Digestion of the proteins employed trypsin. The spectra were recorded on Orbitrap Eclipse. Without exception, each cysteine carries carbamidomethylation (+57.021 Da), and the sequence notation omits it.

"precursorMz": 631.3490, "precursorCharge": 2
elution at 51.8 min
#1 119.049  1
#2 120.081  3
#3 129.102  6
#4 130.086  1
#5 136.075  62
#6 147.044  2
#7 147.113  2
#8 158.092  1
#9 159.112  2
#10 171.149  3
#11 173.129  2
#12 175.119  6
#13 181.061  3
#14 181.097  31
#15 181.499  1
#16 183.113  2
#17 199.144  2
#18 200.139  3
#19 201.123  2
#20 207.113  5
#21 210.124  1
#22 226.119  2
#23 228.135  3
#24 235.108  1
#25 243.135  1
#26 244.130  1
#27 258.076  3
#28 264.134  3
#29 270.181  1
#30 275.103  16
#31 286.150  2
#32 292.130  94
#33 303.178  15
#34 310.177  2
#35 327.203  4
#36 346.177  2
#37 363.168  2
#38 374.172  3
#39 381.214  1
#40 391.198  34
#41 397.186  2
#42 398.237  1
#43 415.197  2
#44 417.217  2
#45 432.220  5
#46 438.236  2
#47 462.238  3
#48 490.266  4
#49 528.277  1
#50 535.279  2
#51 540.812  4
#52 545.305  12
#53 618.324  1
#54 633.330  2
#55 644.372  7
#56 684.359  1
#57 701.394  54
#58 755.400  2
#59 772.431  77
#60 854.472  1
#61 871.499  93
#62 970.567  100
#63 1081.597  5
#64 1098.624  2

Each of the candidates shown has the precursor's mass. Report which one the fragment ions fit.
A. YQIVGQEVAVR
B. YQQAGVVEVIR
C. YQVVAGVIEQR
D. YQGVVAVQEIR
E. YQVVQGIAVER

C, namely YQVVAGVIEQR. The counts of b and y ions that match are 5 for A, 4 for B, 14 for C, 7 for D and 10 for E.

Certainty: 99%
Fragment ions: 136.075 Imm-Y | 158.092 y1-NH3 | 171.149 VV-CO internal | 175.119 y1 | 199.144 VV internal | 200.139 QV-CO internal | 228.135 QV internal | 243.135 IE internal | 264.134 a2 | 270.181 VVA internal | 275.103 b2-NH3 | 286.150 y2-NH3 | 292.130 b2 | 303.178 y2 | 327.203 QVV internal | 374.172 b3-NH3 | 391.198 b3 | 398.237 QVVA internal | 415.197 y3-NH3 | 432.220 y3 | 490.266 b4 | 528.277 y4-NH3 | 540.812 y10-H2O++ | 545.305 y4 | 618.324 b6 | 644.372 y5 | 701.394 y6 | 755.400 y7-NH3 | 772.431 y7 | 854.472 y8-NH3 | 871.499 y8 | 970.567 y9 | 1081.597 y10-NH3 | 1098.624 y10